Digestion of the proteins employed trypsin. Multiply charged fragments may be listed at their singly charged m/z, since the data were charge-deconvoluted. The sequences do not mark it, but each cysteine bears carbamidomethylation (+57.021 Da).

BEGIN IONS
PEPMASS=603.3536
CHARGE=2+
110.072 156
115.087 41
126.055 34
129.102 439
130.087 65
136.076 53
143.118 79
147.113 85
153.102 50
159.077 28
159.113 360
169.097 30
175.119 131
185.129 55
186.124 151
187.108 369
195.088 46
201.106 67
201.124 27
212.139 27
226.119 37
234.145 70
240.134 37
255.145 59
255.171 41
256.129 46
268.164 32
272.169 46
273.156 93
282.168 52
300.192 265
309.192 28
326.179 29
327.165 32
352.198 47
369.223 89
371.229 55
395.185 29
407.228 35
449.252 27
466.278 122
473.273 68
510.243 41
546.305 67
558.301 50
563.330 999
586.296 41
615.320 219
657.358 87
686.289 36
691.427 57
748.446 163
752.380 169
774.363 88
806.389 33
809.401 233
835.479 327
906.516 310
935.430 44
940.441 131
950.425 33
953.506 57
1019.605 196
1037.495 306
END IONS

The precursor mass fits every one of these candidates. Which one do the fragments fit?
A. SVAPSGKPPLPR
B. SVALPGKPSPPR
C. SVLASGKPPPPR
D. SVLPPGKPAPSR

The answer is C. Matched b and y ions by option: 4 for A, 7 for B, 13 for C and 5 for D.

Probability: 99%
Labelled peaks:
| m/z | ion |
|---|---|
| 159.077 | int(AS) |
| 159.113 | a2 |
| 169.097 | b2-H2O |
| 175.119 | y1 |
| 185.129 | int(LA) |
| 186.124 | int(GK) |
| 187.108 | b2 |
| 255.145 | y2-NH3 |
| 272.169 | y2 |
| 273.156 | int(SGK) |
| 300.192 | b3 |
| 352.198 | y3-NH3 |
| 369.223 | y3 |
| 371.229 | b4 |
| 449.252 | y4-NH3 |
| 466.278 | y4 |
| 546.305 | y5-NH3 |
| 563.330 | y5 |
| 691.427 | y6 |
| 748.446 | y7 |
| 835.479 | y8 |
| 906.516 | y9 |
| 1019.605 | y10 |